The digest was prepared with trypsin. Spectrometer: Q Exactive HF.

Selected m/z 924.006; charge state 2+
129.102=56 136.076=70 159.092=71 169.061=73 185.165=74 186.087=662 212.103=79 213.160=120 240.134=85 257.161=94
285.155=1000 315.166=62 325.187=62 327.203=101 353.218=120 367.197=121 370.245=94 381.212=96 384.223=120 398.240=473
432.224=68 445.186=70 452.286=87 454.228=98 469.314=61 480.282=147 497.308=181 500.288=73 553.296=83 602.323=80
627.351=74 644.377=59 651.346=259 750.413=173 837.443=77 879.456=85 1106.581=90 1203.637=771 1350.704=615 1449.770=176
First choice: ANVLVFPNLEVGNIGYK
Est. probability: 0.99
Also possible: none
Modifications: none; Formula: C86H135N21O24; Intensity explained: 90%; Cleavages seen: 11 of 16; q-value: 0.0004; Measured neutral mass: 1845.997 Da; Order not fixed by the main ion series: A1-N2, N8-L9, G12-N13, G15-K17
Peak identities: 285.155 b3, 1203.637 y11, 186.087 b2, 1350.704 y12, 398.240 b4, 651.346 y6, 497.308 b5, 1449.770 y13, 750.413 y7, 480.282 y4, 367.197 y3, 213.160 int VL, 384.223 int VGNI, 327.203 int NVL, 454.228 int PNLE, 381.212 b4-NH3, 370.245 a4, 257.161 a3, 1106.581 y10, 879.456 y8, 553.296 int PNLEV, 602.323 y11++, 212.103 int PN, 185.165 int VL-CO, 627.351 b6-NH3, 169.061 b2-NH3, 136.076 immonium Y, 325.187 int PNL, 469.314 a5, 644.377 b6, 129.102 y1-H2O